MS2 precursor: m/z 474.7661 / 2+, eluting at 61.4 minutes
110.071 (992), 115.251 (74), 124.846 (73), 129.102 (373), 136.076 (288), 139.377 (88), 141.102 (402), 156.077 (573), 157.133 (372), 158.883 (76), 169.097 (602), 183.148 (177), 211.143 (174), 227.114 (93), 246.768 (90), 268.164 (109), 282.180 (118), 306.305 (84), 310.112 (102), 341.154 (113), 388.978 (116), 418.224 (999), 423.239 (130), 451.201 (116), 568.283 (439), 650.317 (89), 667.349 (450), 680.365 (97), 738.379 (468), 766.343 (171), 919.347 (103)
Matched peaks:
| m/z | ion |
|---|---|
| 156.077 | y1 +H |
| 227.114 | y2 +A |
| 341.154 | y3 +N |
| 568.283 | y5 +VQ |
| 667.349 | y6 +V |
| 738.379 | y7 +A |
| 418.224 | y8^2+ +P |
| 211.143 | b2 +LP |
| 282.180 | b3 +A |
| 451.201 | y4-H2O |
| 650.317 | y6-NH3 |
| 183.148 | a2 |
| 141.102 | internal PA-CO |
| 169.097 | internal PA |
| 268.164 | internal PAV |
| 110.071 | imm(H) |
Plausible peptides:
* LPAVVQNAH - 99%
Matched intensity: 73%
Taxon: Homo sapiens
Neutral mass: 947.518 Da

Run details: The sample was taken from Homo sapiens. Sample details: material: cultured cells; method: SILAC triplex (light, medium, heavy), Q Exactive HCD DDA; mixed cell types: embryonic stem cells, embryonic stem cell-derived MSC, bone marrow-derived MSC; extract: cytosolic protein fraction; fraction: 9. Fragment ions were generated by HCD.